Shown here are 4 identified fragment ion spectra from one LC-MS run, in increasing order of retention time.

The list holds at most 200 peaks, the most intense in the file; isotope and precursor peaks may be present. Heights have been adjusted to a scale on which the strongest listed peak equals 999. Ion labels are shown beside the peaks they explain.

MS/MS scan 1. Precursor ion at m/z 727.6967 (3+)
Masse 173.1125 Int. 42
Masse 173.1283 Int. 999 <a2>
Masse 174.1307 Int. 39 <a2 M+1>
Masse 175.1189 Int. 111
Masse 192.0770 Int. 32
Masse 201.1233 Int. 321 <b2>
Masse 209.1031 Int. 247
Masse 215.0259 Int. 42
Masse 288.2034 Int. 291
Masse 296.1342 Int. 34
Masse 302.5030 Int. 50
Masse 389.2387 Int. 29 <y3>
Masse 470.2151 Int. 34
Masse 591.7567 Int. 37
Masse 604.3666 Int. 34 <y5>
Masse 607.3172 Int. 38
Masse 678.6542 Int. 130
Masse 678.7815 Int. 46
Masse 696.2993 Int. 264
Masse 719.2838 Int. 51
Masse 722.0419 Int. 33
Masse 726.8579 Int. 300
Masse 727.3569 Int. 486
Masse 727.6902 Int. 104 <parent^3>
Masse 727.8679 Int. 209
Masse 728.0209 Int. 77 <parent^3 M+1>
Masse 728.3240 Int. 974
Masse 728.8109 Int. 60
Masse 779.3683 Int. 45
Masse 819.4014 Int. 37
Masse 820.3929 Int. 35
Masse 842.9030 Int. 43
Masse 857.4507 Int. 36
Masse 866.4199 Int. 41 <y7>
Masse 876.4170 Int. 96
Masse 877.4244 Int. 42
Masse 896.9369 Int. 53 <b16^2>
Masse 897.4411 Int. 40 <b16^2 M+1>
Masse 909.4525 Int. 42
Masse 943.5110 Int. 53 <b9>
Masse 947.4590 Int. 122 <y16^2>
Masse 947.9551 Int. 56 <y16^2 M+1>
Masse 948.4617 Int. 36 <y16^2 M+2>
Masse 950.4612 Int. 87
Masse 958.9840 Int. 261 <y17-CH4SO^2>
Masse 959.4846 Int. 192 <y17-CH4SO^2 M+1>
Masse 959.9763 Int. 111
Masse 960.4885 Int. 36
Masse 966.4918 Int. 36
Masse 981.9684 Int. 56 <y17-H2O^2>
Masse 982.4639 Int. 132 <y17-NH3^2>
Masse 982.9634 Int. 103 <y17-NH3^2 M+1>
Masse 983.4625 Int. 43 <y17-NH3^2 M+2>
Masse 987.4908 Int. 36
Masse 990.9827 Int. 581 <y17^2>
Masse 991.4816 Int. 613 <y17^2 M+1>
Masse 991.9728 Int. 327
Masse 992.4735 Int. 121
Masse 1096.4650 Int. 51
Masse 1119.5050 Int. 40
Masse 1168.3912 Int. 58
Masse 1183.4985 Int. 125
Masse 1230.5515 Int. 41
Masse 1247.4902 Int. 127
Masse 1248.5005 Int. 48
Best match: SLSTTRPTVNEEDM(ox)SKLEK 0.90
Calculated mass: 2180.0631 Da
Share of listed intensity explained: 44%
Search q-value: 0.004
Protein's organism: Nasonia vitripennis

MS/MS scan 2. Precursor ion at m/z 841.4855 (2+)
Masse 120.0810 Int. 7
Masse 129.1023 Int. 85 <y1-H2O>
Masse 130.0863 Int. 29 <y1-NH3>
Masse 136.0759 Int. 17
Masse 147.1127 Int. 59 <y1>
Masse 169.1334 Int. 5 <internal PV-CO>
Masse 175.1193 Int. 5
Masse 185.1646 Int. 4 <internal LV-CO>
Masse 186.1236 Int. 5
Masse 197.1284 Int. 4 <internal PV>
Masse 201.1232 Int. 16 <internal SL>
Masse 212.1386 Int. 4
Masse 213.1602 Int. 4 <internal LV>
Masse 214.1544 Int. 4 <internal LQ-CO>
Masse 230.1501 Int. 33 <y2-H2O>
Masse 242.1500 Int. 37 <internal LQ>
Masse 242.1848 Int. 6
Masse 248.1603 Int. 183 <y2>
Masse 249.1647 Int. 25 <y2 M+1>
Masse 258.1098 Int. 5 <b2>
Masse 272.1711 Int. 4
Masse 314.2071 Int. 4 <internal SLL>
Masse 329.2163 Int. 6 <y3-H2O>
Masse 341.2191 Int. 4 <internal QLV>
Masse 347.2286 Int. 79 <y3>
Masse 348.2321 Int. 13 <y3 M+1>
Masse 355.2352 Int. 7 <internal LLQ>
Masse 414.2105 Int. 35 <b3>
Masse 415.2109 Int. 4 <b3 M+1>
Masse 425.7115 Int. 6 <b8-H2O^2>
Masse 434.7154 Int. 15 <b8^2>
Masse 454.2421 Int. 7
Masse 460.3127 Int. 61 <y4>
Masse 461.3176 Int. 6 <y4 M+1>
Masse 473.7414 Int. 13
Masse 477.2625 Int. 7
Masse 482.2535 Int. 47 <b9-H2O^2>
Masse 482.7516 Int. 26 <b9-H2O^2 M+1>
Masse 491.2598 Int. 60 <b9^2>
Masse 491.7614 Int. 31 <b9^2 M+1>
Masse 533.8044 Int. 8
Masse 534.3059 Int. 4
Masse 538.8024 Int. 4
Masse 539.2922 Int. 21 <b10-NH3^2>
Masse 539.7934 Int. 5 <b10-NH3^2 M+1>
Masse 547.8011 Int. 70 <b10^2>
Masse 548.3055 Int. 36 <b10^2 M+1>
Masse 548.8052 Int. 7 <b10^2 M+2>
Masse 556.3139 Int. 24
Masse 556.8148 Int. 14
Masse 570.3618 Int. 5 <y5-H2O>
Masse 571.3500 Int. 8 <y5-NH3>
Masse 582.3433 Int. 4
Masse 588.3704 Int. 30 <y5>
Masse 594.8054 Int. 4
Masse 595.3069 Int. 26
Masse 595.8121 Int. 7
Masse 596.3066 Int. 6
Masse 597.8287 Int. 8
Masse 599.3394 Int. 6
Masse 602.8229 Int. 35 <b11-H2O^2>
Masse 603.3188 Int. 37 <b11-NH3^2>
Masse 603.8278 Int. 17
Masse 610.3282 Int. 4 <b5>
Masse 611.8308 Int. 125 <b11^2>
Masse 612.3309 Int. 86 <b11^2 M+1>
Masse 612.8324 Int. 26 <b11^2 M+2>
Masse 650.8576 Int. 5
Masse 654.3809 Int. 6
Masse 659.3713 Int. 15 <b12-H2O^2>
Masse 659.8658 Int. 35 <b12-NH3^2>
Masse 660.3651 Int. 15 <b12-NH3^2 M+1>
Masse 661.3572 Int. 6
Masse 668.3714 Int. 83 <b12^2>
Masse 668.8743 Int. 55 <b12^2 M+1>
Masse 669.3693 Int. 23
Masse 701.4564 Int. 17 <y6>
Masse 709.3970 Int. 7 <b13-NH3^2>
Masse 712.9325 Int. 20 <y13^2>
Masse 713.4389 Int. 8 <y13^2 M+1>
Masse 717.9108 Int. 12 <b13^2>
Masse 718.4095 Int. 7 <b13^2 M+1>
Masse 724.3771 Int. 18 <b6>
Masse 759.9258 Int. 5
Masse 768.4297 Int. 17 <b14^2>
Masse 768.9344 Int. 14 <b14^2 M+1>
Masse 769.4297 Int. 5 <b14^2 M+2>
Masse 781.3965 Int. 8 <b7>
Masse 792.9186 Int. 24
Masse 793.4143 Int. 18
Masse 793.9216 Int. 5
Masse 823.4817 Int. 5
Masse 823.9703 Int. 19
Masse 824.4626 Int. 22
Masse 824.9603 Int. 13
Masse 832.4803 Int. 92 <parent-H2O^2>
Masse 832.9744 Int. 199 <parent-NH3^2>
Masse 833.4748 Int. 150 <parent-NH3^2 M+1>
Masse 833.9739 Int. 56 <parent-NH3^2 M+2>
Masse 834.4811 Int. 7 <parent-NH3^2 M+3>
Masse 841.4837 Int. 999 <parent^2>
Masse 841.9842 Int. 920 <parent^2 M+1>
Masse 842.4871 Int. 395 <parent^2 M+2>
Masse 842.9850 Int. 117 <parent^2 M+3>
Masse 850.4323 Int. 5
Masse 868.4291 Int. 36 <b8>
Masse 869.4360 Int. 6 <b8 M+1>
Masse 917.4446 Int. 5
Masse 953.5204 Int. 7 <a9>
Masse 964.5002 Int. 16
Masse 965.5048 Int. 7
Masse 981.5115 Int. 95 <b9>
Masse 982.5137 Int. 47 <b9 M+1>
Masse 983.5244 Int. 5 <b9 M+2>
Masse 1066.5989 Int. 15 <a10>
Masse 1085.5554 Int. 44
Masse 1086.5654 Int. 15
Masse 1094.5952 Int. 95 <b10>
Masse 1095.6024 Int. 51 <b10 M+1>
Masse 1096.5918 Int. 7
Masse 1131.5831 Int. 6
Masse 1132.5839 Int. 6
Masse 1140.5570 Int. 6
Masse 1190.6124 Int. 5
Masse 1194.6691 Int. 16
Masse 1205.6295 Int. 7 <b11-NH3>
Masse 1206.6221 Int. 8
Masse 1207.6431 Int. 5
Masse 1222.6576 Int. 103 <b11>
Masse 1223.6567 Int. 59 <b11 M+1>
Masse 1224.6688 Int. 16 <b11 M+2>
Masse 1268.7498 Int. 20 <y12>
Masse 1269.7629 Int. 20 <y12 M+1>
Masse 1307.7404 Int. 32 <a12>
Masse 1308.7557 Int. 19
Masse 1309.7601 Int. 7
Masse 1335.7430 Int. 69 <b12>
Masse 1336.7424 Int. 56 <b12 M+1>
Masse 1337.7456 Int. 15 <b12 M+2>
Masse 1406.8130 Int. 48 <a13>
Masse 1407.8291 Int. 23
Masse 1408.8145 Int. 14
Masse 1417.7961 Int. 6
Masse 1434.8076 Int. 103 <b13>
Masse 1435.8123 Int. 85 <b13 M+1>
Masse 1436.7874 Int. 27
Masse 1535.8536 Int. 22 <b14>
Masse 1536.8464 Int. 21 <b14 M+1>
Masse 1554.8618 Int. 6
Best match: QERPVNGSLLQLVTK 0.99
Calculated mass: 1680.9523 Da
Share of listed intensity explained: 90%
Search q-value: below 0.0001
Protein's organism: Nasonia vitripennis

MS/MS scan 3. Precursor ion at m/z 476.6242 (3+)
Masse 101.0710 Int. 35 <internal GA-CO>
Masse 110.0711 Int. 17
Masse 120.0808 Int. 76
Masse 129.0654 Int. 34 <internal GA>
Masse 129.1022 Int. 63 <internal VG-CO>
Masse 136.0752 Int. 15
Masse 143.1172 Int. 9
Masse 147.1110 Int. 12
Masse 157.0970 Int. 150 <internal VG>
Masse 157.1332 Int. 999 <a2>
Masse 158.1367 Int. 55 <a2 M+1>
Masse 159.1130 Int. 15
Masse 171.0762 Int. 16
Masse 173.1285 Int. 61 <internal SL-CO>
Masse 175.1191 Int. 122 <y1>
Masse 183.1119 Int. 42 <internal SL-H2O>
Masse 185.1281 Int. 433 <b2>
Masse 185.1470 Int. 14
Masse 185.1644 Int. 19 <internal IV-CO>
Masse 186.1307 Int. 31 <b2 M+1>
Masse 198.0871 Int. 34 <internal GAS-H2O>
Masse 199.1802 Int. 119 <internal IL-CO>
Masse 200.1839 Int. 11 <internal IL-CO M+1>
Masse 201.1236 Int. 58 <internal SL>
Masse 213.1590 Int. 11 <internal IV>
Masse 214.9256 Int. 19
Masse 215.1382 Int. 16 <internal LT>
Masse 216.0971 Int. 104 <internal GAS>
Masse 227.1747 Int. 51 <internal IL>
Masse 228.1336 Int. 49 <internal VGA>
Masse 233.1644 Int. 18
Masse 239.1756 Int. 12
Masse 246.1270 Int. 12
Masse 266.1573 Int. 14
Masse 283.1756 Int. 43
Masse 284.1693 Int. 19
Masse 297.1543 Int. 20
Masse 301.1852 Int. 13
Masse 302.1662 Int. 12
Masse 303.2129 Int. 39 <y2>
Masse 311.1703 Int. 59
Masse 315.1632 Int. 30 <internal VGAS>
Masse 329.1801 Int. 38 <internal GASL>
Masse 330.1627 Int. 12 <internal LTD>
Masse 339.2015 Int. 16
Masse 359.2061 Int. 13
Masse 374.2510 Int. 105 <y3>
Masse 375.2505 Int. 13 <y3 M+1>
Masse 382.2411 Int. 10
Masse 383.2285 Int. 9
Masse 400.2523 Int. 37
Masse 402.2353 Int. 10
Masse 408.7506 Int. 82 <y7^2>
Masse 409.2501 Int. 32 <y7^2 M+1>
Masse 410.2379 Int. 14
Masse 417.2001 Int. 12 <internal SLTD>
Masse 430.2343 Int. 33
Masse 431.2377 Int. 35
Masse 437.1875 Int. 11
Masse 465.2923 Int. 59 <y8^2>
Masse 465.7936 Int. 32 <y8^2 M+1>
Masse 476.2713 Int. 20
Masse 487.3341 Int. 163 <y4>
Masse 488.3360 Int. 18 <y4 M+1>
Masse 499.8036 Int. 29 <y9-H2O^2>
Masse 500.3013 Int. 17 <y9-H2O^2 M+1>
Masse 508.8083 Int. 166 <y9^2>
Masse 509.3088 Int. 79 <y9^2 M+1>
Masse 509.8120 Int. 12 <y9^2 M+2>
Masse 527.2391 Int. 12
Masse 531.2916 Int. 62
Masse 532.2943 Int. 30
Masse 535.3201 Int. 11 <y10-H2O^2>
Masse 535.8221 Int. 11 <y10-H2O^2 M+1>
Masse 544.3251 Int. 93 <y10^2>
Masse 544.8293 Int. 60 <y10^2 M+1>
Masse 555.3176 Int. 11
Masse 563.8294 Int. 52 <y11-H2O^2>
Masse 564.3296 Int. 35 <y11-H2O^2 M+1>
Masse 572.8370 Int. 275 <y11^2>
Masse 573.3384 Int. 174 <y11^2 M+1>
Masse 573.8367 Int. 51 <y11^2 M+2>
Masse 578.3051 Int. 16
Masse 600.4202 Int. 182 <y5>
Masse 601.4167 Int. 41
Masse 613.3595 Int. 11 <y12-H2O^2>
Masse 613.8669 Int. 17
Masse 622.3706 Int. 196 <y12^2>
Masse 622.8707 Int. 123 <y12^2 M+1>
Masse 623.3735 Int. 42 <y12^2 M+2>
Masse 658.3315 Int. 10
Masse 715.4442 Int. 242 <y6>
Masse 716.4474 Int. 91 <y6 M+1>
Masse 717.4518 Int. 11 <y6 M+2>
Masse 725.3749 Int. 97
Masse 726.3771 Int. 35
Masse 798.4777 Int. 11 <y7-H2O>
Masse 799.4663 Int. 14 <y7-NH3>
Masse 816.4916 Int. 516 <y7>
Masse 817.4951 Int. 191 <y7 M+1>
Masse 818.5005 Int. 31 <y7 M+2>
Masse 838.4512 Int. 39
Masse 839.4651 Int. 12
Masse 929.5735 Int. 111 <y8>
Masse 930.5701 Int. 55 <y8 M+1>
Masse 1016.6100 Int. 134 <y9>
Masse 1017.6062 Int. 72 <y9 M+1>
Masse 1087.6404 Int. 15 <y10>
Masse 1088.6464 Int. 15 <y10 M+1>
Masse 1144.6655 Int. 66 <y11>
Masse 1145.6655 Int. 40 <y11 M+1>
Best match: AIVGASLTDILAKR 0.99
Calculated mass: 1426.8508 Da
Share of listed intensity explained: 86%
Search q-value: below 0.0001
Protein's organism: Nasonia vitripennis

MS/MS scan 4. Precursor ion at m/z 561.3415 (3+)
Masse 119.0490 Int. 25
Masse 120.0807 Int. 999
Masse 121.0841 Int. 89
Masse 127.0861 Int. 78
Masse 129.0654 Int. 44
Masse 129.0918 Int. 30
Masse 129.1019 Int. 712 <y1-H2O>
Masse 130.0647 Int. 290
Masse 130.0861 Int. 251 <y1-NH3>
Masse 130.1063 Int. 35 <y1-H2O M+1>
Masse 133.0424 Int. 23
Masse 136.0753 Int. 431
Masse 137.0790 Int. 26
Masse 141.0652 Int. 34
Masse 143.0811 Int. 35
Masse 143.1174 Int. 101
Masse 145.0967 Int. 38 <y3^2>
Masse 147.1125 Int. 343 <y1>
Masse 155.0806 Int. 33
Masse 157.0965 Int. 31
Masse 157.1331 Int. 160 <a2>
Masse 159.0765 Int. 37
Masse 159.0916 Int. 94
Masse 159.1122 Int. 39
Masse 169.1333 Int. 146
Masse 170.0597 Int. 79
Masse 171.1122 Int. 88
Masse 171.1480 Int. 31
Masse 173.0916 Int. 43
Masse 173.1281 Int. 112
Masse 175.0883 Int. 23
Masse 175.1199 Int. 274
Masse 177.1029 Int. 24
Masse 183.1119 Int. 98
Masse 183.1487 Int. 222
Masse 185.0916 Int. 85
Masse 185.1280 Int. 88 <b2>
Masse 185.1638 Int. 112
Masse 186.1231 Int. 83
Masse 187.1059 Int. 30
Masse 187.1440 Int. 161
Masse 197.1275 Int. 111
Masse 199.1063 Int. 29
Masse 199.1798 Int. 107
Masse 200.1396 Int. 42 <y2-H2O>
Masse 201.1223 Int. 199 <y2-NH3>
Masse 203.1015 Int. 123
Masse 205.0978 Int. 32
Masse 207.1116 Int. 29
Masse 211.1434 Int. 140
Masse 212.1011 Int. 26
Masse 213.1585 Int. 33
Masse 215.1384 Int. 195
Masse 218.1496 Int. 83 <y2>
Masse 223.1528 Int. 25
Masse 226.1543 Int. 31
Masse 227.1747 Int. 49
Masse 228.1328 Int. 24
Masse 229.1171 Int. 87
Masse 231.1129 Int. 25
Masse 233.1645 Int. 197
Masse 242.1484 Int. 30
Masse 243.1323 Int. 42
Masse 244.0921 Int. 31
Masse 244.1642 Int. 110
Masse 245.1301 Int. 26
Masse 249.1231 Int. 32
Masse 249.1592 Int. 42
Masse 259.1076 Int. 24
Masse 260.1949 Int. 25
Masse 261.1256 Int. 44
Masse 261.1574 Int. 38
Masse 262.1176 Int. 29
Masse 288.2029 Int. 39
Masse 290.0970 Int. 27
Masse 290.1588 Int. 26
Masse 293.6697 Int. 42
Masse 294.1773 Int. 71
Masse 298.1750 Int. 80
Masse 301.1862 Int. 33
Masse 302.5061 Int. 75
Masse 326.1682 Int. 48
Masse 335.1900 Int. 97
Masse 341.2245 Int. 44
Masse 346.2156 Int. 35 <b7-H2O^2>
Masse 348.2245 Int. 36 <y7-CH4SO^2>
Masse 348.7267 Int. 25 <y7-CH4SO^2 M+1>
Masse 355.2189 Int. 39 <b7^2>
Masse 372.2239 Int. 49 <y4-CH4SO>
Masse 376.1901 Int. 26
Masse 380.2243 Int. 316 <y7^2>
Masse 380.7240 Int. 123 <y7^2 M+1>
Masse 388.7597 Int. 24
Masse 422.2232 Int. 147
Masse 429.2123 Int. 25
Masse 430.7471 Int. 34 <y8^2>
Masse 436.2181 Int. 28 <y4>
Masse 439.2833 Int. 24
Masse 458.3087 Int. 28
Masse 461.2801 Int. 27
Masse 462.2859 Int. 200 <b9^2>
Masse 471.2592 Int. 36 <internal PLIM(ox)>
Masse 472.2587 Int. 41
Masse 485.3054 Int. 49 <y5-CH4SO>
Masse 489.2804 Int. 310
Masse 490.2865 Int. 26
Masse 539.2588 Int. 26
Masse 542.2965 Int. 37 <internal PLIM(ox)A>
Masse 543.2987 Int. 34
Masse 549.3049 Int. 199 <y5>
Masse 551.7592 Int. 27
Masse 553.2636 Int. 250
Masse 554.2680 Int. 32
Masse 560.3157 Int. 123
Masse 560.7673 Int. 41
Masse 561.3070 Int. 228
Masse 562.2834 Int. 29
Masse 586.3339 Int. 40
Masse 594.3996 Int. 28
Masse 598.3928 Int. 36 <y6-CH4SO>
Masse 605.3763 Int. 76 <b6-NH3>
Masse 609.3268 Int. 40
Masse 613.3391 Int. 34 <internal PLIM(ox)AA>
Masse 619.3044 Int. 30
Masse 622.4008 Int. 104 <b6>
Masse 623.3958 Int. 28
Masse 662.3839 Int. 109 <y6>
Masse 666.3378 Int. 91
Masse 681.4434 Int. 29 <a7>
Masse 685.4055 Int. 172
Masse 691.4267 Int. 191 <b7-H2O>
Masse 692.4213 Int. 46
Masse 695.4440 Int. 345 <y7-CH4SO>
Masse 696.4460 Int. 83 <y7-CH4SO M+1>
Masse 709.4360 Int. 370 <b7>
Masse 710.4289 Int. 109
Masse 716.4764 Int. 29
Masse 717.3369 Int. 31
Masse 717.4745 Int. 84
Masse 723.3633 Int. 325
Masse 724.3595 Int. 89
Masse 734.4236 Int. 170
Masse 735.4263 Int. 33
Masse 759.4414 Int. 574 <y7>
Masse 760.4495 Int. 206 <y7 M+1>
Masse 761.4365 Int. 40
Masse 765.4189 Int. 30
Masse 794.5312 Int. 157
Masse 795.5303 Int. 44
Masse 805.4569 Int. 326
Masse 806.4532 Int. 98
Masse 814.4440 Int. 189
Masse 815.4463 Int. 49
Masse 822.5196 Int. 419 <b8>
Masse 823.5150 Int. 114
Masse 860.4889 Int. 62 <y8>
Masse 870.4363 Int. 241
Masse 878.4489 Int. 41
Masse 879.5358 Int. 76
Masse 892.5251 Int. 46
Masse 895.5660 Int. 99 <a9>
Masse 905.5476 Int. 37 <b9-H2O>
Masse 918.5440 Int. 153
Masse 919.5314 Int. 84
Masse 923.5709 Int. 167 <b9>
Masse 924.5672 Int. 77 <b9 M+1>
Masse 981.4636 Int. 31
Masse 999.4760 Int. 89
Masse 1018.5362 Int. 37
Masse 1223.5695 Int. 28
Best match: LARPLASLTPLIM(ox)AAK 0.99
Calculated mass: 1680.9960 Da
Share of listed intensity explained: 36%
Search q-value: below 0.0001
Probably mixed in: KFNVPVEFGLMSSTK/3 at m/z 561.96, with 335.19 = y3; 422.22 = y4; 489.28 = b4; 553.26 = y5; 586.33 = b5; 685.41 = b6; 814.44 = b7; 870.44 = y8; 999.48 = y9; 1018.54 = b9

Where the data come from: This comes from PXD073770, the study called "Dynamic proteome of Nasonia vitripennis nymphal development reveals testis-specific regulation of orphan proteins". The sample was prepared from Nasonia vitripennis. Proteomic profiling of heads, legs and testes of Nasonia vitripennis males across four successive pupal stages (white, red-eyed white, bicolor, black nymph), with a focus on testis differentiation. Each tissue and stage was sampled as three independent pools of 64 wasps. Protease used: trypsin. Note that the instrument was Q Exactive HF.